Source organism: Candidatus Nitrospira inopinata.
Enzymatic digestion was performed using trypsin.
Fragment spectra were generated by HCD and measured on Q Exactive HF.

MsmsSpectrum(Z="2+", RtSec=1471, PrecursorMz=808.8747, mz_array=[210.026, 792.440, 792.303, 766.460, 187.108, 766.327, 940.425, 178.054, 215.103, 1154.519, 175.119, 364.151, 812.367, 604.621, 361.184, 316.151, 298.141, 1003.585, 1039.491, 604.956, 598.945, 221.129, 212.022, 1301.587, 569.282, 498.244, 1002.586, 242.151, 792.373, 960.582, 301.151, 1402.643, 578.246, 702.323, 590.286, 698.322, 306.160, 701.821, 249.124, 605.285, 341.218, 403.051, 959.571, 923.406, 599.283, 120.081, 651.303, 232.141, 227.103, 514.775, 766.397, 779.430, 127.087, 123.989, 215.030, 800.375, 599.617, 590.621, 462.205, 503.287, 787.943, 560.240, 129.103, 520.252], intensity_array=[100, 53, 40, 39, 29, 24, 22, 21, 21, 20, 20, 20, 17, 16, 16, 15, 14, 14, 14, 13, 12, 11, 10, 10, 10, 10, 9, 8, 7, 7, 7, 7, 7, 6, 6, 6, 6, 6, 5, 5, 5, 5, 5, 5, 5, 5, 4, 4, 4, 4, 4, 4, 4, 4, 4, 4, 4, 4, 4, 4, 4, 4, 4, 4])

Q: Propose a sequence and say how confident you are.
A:
  DVTFDVQNEAHGER (confidence 99%)

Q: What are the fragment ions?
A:
ion	m/z
y1	175.119
y3	361.184
y4	498.244
y5	569.282
y6	698.322
y7	812.367
y8	940.425
y9	1039.491
y9++	520.252
y10	1154.519
y11	1301.587
y11++	651.303
y12	1402.643
y12++	701.821
b2	215.103
b3	316.151
b5	578.246
y8-NH3	923.406
y8-NH3++	462.205
b3-H2O	298.141
b5-H2O	560.240
a2	187.108
internal-TFD	364.151
F immonium	120.081
y12++ isotope	702.323